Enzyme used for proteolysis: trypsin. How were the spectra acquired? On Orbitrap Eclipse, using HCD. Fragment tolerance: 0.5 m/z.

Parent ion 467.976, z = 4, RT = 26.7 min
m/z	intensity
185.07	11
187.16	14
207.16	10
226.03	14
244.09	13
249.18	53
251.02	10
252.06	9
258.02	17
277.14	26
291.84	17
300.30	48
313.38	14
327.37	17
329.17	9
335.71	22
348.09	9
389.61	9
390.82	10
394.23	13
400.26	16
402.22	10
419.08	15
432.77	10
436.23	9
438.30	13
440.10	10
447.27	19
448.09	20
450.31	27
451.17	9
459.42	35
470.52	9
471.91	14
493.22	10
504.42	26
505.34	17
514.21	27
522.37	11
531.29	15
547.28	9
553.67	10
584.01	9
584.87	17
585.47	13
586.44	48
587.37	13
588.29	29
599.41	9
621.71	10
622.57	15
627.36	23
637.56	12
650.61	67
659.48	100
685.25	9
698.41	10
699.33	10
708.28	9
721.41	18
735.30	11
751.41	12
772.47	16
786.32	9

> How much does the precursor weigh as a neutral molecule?
That works out to 1867.875 Da: (m/z − 1.00728) × 4.

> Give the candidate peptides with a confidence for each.
YVHNLAYDDKPDYQK
How sure: confident

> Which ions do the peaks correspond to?
400.26: b3
438.30: y3
447.27: y7^2
514.21: b4
586.44: y9^2
627.36: b5
650.61: y5 or b11-NH3^2
698.41: b6
735.30: y12^2

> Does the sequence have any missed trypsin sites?
No site was missed.

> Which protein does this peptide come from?
Serine/threonine-protein kinase VRK2 (Vrk2, Q8BN21), residues 294 to 308.

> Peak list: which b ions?
b3, b4, b5 and b6.

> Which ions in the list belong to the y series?
y3, y7, y9 and y12.